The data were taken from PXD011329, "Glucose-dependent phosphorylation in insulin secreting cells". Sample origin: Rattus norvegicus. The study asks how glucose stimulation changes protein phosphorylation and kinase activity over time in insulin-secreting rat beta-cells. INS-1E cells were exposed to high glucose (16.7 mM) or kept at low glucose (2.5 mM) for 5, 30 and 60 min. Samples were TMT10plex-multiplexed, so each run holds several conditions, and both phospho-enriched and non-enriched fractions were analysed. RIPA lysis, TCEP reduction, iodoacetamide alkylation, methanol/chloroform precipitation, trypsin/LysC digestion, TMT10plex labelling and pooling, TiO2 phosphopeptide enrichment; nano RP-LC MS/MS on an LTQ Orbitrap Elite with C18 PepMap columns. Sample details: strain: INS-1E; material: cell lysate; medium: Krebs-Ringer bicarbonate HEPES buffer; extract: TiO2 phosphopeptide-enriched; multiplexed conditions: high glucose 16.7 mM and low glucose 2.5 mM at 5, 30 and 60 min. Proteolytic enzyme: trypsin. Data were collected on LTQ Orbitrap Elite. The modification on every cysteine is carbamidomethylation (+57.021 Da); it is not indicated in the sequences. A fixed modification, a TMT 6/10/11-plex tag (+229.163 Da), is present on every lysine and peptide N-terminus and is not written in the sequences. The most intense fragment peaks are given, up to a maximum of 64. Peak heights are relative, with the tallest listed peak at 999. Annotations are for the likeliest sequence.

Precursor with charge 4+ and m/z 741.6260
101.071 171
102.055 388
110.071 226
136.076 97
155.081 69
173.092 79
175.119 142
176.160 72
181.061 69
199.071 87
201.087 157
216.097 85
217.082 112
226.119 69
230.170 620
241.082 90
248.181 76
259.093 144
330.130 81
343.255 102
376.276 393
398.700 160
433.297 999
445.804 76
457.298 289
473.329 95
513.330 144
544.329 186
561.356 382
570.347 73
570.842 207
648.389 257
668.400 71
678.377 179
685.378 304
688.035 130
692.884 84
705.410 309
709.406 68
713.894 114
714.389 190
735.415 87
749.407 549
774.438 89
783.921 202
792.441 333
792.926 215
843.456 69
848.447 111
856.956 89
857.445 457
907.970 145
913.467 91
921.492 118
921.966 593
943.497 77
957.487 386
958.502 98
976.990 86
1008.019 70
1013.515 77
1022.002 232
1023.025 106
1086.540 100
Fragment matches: 376.276 y1 +K, 433.297 y2 +G, 561.356 y3 +Q, 648.389 y4 +S, 705.410 y5 +G, 792.441 y6 +S, 921.492 y7 +E, 343.255 b1 +L, 457.298 b2 +N, 668.400 b4 +PN, 513.330 b5²⁺ +K, 570.842 b6²⁺ +D, 685.378 b8²⁺ +ND, 713.894 b9²⁺ +G, 749.407 b10²⁺ +A, 792.926 b11²⁺ +S, 857.445 b12²⁺ +E, 921.966 b13²⁺ +E, 957.487 b14²⁺ +A, 1022.002 b15²⁺ +E, 544.329 y3-NH3, 774.438 y6-H2O, 783.921 b11-H2O²⁺, 848.447 b12-H2O²⁺, 173.092 internal-EA-CO, 199.071 internal-SE-H2O, 201.087 internal-EA, 216.097 internal-SQ, 217.082 internal-SE, 241.082 internal-EE-H2O, 259.093 internal-EE, 330.130 internal-EEA, 101.071 immonium Q, 102.055 immonium E, 230.170 whole tag, 714.389 b9²⁺+i
Top hit: LNPNKDNDGASEEAEESGSQGK 0.99
Calculated mass: 2962.4724 Da | Precursor mass error: +0.8 ppm | Intensity explained: 77% | Cleavages seen: 19 of 21 | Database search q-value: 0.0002 | From protein: protein-serine/threonine phosphatase (Ppm1b, A0A0G2K7Q5) | Residues: 389-410